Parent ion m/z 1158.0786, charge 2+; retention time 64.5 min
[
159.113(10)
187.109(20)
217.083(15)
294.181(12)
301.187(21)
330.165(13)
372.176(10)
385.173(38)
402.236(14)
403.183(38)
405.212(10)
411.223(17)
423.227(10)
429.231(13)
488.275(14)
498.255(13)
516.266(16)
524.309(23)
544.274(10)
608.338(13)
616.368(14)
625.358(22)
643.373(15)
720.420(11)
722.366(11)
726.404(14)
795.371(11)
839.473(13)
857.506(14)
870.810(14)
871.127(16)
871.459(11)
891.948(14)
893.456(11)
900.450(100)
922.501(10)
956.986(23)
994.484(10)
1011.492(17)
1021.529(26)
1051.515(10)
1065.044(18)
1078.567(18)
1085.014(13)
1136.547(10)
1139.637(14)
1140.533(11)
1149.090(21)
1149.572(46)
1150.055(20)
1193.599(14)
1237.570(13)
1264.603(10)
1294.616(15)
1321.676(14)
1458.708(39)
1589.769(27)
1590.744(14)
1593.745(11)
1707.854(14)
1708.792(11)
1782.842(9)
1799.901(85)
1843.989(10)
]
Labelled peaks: 294.181 y2 +FK, 423.227 y3 +E, 608.338 y4 +K[Carbamidomethyl], 1078.567 y8, 1193.599 y9 +D, 1321.676 y10 +Q, 1458.708 y11 +H, 1589.769 y12 +M, 795.371 y12^2, 1799.901 y14 +PI, 900.450 y14^2, 956.986 y15^2 +L, 1021.529 y16^2 +E, 1065.044 y17^2 +S, 187.109 b2 +SV, 403.183 b4 +SE, 516.266 b5 +L, 726.404 b7 +PI, 994.484 b9 +MH, 1237.570 b11 +QD, 1011.492 b17^2, 1085.014 b18^2 +F, 405.212 y3-H2O, 1782.842 y14-NH3, 891.948 y14-NH3^2, 385.173 b4-H2O, 498.255 b5-H2O, 159.113 a2, 488.275 a5, 1149.090 prec-H2O^2, 1149.572 prec-NH3^2, 217.083 internal-SE, 330.165 internal-SEL
Proposed sequence: SVSELPIMHQDWLNGK[Carbamidomethyl]EFK
ID confidence: 0.45
Other candidates: SVSELPIMHQD[Carbamidomethyl]WLNGKEFK, probability 0.15
Neutral mass: 2314.143 Da

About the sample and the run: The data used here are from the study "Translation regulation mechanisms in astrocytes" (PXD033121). In terms of species, the sample is from Mus musculus. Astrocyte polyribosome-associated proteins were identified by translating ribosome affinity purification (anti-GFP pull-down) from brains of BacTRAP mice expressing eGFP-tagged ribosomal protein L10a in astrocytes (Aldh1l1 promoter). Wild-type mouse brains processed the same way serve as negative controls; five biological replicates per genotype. The proteins were cleaved with trypsin. For these measurements the instrument was Q Exactive HF and fragmentation was done by HCD.